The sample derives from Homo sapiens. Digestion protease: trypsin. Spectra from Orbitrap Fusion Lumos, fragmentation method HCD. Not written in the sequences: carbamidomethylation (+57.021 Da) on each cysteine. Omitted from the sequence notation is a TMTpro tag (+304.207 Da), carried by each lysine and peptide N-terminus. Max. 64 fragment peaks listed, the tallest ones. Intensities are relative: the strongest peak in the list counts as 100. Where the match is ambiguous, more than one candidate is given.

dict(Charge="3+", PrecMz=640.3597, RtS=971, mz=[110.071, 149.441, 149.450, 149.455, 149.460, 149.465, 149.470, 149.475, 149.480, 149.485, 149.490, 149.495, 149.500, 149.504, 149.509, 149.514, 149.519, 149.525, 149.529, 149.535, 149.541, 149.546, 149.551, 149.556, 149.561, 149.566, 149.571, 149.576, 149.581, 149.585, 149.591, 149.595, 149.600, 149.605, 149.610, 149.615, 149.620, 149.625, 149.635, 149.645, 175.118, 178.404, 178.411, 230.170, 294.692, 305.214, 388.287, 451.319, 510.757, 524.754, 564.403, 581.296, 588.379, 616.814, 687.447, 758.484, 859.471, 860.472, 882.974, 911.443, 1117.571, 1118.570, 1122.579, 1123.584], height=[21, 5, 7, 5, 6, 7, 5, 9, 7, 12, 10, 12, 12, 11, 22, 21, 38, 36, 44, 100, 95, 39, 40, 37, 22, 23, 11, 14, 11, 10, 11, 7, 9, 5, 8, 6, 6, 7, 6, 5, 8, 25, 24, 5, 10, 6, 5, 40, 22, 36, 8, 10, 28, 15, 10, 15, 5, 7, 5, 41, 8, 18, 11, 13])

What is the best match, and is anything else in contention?
FTNEDHLAVHK (confidence 99%)

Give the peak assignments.
451.32 y1; 588.38 y2; 294.69 y2²⁺; 687.45 y3; 758.48 y4; 911.44 b5; 524.75 b6²⁺; 581.30 b7²⁺; 616.81 b8²⁺; 110.07 H immonium; 305.21 whole tag

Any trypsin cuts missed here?
No missed cleavages.

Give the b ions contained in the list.
b5, b6, b7 and b8.

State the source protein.
Cyclic AMP-dependent transcription factor ATF-2 (ATF2, P15336), residues 36 to 46; number of other genes with the same peptide: 1.

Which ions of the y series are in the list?
y1, y2, y3 and y4.